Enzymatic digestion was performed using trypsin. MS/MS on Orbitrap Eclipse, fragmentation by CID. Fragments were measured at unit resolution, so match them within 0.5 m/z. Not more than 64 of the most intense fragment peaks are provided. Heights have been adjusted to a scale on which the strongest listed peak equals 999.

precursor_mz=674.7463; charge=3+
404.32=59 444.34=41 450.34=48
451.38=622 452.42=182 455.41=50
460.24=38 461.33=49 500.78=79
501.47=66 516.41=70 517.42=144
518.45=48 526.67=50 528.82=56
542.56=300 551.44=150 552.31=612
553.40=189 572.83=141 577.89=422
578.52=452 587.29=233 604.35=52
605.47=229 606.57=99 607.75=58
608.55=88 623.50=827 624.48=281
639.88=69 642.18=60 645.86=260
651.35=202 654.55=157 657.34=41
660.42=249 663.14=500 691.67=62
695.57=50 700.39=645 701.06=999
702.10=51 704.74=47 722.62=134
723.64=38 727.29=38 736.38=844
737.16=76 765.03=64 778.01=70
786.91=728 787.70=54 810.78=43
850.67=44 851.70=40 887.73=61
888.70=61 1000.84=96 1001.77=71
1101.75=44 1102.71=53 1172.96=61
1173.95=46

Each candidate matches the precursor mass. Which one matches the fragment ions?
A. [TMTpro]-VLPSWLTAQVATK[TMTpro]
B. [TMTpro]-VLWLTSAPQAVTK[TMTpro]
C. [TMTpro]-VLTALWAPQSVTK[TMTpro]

A ([TMTpro]-VLPSWLTAQVATK[TMTpro]). Ion types: b and y; matched: 14 for A, 11 for B and 5 for C.

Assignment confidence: 99%
Ion assignments:
y(1)+ +K[TMTpro]: 451.38
y(2)+ +T: 552.31
y(3)+ +A: 623.50
y(4)+ +V: 722.62
y(5)+ +Q: 850.67
y(6)++ +A: 461.33
b(1)+ +[TMTpro]-V: 404.32
b(2)+ +L: 517.42
b(5)+ +PSW: 887.73
b(6)+ +L: 1000.84
b(7)+ +T: 1101.75
b(7)++: 551.44
b(8)++ +A: 587.29
b(9)++ +Q: 651.35
b(10)++ +V: 700.39
b(11)++ +A: 736.38
b(12)++ +T: 786.91
y(3)-H2O+: 605.47
b(7)-H2O++: 542.56
b(8)-H2O++: 577.89
y(1)+ iso1: 452.42
b(2)+ iso1: 518.45
y(2)+ iso1: 553.40
y(3)-H2O+ iso1: 606.57
y(3)+ iso1: 624.48
y(4)+ iso1: 723.64
b(6)+ iso1: 1001.77